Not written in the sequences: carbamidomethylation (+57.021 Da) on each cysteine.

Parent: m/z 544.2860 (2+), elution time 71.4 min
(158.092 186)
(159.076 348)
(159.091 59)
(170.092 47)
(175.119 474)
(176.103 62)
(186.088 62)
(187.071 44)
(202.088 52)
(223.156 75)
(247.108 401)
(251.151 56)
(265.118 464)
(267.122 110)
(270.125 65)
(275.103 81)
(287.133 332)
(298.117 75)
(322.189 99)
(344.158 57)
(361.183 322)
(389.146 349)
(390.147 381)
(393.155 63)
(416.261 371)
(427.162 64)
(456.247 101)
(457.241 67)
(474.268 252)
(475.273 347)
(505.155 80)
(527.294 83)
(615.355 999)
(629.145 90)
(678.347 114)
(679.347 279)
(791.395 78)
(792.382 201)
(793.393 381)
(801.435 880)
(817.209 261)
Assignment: TGQWAQGALR (confidence 99%)
PTMs: none
Chemical formula: C47H74N16O14
Matched intensity: 43%
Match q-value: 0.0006
Residues whose order the peaks leave open: T1-G2, A5-Q6, G7-L9
Peak labels: y1 175.119, y4 416.261, y6 615.355, y7 801.435, b2 159.076, b3 287.133, y1-NH3 158.092, y5-NH3 527.294, int GQ 186.088, imm W 159.091

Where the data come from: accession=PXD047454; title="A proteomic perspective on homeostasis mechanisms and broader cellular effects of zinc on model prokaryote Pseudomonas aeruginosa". In terms of species, the sample is from Pseudomonas aeruginosa PAO1. Sample conditions: material: cells; medium: M9 minimal medium; time: 16 h (mid-log phase). For digestion, trypsin was used. Spectra were acquired on Q Exactive.